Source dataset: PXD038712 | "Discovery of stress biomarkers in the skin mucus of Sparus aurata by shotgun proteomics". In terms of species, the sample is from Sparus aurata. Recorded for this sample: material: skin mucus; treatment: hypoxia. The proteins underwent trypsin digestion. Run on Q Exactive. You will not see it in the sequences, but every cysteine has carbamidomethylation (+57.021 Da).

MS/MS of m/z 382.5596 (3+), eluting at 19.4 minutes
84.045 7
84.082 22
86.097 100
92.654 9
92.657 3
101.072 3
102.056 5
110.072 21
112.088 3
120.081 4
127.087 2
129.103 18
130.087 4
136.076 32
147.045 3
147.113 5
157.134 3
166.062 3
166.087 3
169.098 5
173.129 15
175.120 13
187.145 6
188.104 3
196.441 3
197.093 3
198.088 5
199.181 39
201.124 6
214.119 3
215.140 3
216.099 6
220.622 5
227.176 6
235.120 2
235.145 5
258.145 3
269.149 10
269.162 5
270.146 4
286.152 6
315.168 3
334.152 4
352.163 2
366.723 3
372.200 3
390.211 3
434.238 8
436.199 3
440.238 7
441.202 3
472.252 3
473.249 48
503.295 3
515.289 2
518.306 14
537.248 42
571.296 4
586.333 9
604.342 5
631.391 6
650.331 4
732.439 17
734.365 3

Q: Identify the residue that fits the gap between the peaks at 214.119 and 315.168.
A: The residue matching the gap of 101.049 is threonine (T), residue mass 101.048.

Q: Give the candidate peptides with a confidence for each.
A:
#1 VNTVTITNRK [99%]

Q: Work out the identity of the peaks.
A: 84.082 -> K-17 immonium | 86.097 -> L/I immonium | 112.088 -> R-17 immonium | 129.103 -> y1-18 | 130.087 -> y1-17 | 147.113 -> y1 | 197.093 -> b2-17 | 214.119 -> b2 | 315.168 -> b3 | 366.723 -> y6(2+) | 372.200 -> TNR internal | 515.289 -> b5 | 518.306 -> y4 | 631.391 -> y5 | 732.439 -> y6

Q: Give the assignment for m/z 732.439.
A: mz=732.439; ion=y6; description=the last 6 residues (TITNRK), charge 1+

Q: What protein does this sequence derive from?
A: Si:ch211-215k15.4 (A0A671XS31), residues 59 to 68; the same sequence is also encoded elsewhere (other genes: 15).

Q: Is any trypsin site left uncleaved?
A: Yes: after R9 (1 in all).